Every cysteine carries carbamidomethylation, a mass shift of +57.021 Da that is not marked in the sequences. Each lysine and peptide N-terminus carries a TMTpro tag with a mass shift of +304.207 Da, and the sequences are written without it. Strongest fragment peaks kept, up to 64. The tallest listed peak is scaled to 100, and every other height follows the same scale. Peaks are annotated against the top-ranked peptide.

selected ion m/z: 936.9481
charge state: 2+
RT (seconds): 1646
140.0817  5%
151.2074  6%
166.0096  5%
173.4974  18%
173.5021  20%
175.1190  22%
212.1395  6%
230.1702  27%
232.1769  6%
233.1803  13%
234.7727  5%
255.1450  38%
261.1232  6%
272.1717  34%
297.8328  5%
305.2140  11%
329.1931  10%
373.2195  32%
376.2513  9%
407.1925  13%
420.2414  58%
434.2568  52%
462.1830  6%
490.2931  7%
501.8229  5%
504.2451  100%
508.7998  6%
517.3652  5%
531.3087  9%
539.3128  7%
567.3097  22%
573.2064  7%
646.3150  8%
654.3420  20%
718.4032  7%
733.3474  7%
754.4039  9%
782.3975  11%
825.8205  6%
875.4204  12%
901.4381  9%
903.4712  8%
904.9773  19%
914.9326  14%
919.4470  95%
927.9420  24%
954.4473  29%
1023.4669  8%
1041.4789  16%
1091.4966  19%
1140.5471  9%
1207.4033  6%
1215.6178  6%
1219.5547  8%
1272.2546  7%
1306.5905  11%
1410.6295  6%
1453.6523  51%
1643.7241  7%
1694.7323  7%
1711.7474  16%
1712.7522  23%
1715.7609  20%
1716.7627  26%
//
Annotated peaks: {"y1": 175.1190, "y2": 272.1717, "y3": 373.2195, "y6": 646.3150, "y7": 733.3474, "y9": 919.4470, "y11": 1091.4966, "y12": 1219.5547, "y13": 1306.5905, "y14": 1453.6523, "b1": 420.2414, "b2": 567.3097, "b3": 654.3420, "b4": 782.3975, "b6": 954.4473, "b7": 1041.4789, "b8": 1140.5471, "y2-NH3": 255.1450, "y9-H2O": 901.4381, "b7-H2O": 1023.4669, "a2": 539.3128, "a4": 754.4039, "p-H2O²⁺": 927.9420, "whole tag": 305.2140}
Best candidate: DFSQGDSVSSGETPR, secure, 99%
Chemical formula: C71[13C]7H122N20[15N]2O31; Theoretical neutral mass: 1871.8822 Da; Mass error: -0.3 ppm; Matched intensity: 51%; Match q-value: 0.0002; Order not fixed by the main ion series: G5-D6, S10-E12

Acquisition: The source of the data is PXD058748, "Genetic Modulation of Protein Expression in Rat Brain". Organism of origin: Rattus norvegicus. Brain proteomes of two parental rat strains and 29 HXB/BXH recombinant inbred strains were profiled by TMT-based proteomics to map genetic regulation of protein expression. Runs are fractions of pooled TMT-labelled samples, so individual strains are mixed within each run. The enzyme used for digestion was trypsin. The mass spectrometer used was Orbitrap Fusion, with HCD as the fragmentation method.